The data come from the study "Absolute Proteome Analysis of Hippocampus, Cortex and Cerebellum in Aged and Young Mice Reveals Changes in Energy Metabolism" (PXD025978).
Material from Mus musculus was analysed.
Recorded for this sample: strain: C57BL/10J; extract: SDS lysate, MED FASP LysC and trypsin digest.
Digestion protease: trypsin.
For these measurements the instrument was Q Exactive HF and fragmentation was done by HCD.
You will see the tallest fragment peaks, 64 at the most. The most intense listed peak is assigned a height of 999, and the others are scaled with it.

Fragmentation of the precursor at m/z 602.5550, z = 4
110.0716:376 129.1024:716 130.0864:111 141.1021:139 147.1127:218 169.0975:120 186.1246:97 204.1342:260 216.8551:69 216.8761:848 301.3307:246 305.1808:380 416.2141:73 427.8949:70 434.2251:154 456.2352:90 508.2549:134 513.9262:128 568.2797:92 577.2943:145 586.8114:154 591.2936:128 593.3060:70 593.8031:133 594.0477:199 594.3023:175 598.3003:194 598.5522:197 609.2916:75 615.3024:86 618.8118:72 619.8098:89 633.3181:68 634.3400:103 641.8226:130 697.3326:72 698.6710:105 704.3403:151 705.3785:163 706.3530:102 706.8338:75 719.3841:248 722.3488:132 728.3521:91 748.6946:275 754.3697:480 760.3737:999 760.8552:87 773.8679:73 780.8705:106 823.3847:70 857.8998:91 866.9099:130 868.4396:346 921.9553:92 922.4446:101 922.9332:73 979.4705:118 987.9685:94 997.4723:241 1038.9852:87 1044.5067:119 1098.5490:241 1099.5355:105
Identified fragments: {"147.1127": "y1", "204.1342": "y2", "305.1808": "y3", "434.2251": "y4", "634.3400": "y6", "705.3785": "y7", "868.4396": "y8", "997.4723": "y9", "780.8705": "y14^2+", "704.3403": "y19^3+", "760.3737": "y21^3+", "586.8114": "b11^2+", "513.9262": "b14^3+", "568.2797": "b15^3+", "754.3697": "b21^3+", "129.1024": "y1-18", "130.0864": "y1-17", "186.1246": "y2-18", "416.2141": "y4-18", "979.4705": "y9-18", "609.2916": "y11-18^2+", "921.9553": "b17-18^2+", "922.4446": "b17-17^2+", "598.3003": "parent-17^4+", "141.1021": "internal PA-28", "169.0975": "internal PA", "110.0716": "Imm-H", "598.5522": "parent-17^4+ isotope"}
Top candidate: KPAPRAPEPNNHTEYASIETGK
Conf.: confident
Calculated monoisotopic mass: 2406.1928 Da
Precursor error: -0.8 ppm
Explained intensity: 56%
Observed mass: 2406.191 Da